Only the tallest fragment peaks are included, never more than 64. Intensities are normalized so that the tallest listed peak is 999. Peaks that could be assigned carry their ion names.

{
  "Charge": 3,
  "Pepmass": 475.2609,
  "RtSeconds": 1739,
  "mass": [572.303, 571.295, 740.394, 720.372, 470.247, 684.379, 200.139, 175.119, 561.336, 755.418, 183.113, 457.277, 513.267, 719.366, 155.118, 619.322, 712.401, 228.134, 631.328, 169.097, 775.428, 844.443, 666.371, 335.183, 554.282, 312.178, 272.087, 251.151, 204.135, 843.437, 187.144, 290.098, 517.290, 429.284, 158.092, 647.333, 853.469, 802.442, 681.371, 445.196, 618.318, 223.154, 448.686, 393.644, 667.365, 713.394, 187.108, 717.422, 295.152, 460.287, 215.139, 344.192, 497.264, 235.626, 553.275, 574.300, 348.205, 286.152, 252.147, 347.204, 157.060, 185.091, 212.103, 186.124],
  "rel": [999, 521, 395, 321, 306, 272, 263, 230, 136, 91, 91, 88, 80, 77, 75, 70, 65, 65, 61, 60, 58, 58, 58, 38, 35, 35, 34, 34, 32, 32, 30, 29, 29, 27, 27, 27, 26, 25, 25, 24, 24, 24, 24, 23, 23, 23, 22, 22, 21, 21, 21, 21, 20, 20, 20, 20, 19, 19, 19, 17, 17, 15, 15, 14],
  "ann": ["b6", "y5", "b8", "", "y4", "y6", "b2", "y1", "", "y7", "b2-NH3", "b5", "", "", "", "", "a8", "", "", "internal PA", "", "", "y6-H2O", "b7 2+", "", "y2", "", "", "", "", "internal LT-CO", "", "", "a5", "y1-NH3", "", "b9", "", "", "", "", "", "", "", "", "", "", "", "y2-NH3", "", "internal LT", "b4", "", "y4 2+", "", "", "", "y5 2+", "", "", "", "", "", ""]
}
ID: KASGIDPALTGTHR
Chance of being right: 0.99
PTMs: none; Chemical formula: C60H102N20O20; Share of listed intensity explained: 69%; Backbone bonds with an ion: 10 of 13; From protein: Nitrate oxidoreductase, alpha subunit (nxrA, A0ABM8RCK9); Location: 457-470; Neutral mass: 1422.761 Da; Termini: one end was not made by the enzyme; Residues whose order the peaks leave open: K1-A2, S3-G4, G11-T12

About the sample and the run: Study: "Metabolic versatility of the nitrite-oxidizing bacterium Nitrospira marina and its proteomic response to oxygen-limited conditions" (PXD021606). The biological material was derived from Nitrospira marina Nb-295. Sample details: strain: Nb-295; material: cells. Digest: trypsin. MS/MS acquired on Q Exactive.